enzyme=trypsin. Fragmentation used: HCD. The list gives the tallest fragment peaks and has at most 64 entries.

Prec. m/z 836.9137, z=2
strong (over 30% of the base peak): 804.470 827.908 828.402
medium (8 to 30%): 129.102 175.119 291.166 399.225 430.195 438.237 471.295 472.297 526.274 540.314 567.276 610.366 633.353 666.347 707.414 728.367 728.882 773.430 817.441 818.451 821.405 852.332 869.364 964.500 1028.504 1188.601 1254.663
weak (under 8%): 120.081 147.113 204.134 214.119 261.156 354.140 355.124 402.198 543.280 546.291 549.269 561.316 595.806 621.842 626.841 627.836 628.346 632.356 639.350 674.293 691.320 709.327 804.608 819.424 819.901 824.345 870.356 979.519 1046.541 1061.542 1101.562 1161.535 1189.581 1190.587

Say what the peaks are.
[(175.119, "y1 +R"), (610.366, "y5"), (707.414, "y6 +P"), (804.470, "y7 +P"), (964.500, "y8 +C(+57.02)"), (1101.562, "y9 +H"), (1188.601, "y10 +S"), (709.327, "b6"), (869.364, "b7 +C(+57.02)"), (354.140, "b3-H2O"), (355.124, "b3-NH3"), (691.320, "b6-H2O"), (852.332, "b7-NH3"), (827.908, "precursor-H2O(2+)"), (828.402, "precursor-NH3(2+)")]

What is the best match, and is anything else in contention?
1. QQDLSHC(+57.02)PPPPQLR	firm

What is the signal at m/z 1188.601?
For m/z 1188.601, the assignment is y10: the last 10 residues (SHCPPPPQLR), charge 1+.

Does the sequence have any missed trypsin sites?
None.

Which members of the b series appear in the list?
b6 and b7.